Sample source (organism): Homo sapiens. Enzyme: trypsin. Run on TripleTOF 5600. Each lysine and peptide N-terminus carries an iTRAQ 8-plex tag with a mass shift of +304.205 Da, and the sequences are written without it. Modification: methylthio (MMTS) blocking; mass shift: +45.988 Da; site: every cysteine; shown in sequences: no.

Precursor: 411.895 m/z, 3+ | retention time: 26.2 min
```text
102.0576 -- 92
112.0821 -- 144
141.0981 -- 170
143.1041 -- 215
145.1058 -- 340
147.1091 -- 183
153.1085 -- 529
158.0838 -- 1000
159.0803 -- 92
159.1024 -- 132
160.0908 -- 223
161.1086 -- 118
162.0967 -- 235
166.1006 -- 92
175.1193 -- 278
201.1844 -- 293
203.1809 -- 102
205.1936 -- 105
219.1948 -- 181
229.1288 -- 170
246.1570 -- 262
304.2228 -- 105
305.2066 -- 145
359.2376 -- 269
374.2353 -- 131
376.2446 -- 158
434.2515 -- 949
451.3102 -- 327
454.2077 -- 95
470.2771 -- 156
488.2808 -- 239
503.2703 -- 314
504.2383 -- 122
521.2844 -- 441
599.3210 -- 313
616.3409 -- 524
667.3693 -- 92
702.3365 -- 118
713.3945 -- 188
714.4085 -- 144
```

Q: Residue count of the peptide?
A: 8 amino acid residues.

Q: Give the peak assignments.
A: 175.12 (y1), 229.13 (y2-NH3), 246.16 (y2), 359.24 (y3), 434.25 (b1), 470.28 (y4-H2O), 488.28 (y4), 503.27 (b2-H2O), 521.28 (b2), 599.32 (y5-NH3), 616.34 (y5), 713.39 (y6)

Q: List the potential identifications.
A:
- ESPQEIAR (prob. 0.99)

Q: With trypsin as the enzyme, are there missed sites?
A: Count: 0.

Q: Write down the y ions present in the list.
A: y1, y2, y3, y4, y5 and y6.

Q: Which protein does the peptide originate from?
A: Sorbitol dehydrogenase (SORD, Q00796), residues 227 to 234.